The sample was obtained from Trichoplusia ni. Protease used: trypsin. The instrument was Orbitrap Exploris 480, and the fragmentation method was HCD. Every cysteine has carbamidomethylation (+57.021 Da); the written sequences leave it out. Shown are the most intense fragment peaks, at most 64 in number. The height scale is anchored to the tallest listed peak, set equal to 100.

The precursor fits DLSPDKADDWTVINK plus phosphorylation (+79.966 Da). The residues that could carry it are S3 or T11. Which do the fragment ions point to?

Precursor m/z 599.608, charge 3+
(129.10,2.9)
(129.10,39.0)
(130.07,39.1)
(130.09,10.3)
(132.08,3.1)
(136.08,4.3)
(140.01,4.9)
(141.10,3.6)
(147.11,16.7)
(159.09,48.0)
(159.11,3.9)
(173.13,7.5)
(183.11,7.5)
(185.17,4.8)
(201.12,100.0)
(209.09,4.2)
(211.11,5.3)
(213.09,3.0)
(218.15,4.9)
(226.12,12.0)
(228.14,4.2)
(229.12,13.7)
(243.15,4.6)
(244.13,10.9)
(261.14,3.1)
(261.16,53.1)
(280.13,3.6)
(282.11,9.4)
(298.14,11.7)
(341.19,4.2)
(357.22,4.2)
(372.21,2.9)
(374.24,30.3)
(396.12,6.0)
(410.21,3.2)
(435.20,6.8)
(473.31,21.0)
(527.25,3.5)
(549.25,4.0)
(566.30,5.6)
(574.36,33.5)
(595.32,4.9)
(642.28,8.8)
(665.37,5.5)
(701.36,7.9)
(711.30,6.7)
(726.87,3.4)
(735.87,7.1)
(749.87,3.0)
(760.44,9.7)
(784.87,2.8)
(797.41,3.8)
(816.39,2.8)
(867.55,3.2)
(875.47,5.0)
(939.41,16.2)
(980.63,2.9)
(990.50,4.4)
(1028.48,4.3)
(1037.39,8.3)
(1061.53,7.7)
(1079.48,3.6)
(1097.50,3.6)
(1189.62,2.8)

Site: S3. Peptide: DLS(ph)PDKADDWTVINK. Ion(s) y5 at 574.36, y6 at 760.44 and b9 at 1037.39: match for S3, no match for T11.

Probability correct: 0.99
Fragment matches: 201.12 is a2; 261.16 is y2; 159.09 is W immonium; 129.10 is y1-H2O; 574.36 is y5; 374.24 is y3; 473.31 is y4; 147.11 is y1; 939.41 is b9-H3PO4; 229.12 is b2; 298.14 is b3-H3PO4; 244.13 is y2-NH3; 130.09 is y1-NH3; 760.44 is y6; 642.28 is int. PDKADD; 1037.39 is b9; 701.36 is y12^2; 1061.53 is y9; 735.87 is y13-H3PO4^2; 396.12 is b3; 211.11 is b2-H2O; 875.47 is y7; 595.32 is y10^2; 243.15 is y2-H2O; 990.50 is y8; 357.22 is y3-NH3; 341.19 is int. PDK; 228.14 is int. IN; 527.25 is int. PDKAD; 213.09 is int. PD; 372.21 is y6-NH3^2; 1189.62 is y10; 784.87 is y13^2